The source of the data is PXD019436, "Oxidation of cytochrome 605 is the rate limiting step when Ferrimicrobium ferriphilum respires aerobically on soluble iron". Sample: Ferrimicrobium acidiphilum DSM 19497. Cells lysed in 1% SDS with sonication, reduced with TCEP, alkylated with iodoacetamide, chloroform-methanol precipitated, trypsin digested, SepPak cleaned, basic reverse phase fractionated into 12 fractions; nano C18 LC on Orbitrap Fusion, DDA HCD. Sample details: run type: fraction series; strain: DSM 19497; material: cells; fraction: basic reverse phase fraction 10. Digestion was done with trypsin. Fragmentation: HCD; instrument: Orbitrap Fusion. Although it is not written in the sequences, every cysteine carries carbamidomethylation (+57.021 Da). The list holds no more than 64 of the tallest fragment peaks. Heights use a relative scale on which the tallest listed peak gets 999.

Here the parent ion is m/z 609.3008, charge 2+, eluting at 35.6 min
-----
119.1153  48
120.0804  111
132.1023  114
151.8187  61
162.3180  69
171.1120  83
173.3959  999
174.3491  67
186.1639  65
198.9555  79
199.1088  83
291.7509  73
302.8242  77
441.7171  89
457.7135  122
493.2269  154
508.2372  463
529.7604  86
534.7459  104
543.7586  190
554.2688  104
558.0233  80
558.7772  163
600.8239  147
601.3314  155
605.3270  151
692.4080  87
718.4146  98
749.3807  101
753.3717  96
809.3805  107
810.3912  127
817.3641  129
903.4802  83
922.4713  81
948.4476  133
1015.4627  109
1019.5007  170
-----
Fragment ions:
| m/z | ion |
|---|---|
| 132.1023 | y1 |
| 948.4476 | y8 |
| 1019.5007 | y9 |
| 558.7772 | y10++ |
| 199.1088 | b2 |
| 753.3717 | b7 |
| 1015.4627 | b9 |
| 508.2372 | b9++ |
| 543.7586 | b10++ |
| 441.7171 | b8-H2O++ |
| 534.7459 | b10-H2O++ |
| 171.1120 | a2 |
| 120.0804 | imm F |
Call: TPAAQHFFDAL (firm, 99%)
Modified residues: none | Theoretical neutral mass: 1216.5877 Da | Precursor error: -0.5 ppm | Intensity explained: 36% | Bonds covered: 6 of 10 | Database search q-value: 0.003 | Source protein: NMT1/THI5 like protein (FEAC_16880, A0A0D8FTJ8) | Protein's organism: Ferrimicrobium acidiphilum | Peptide ends: one end was not made by the enzyme | Order not fixed by the main ion series: A4-F7, F8-D9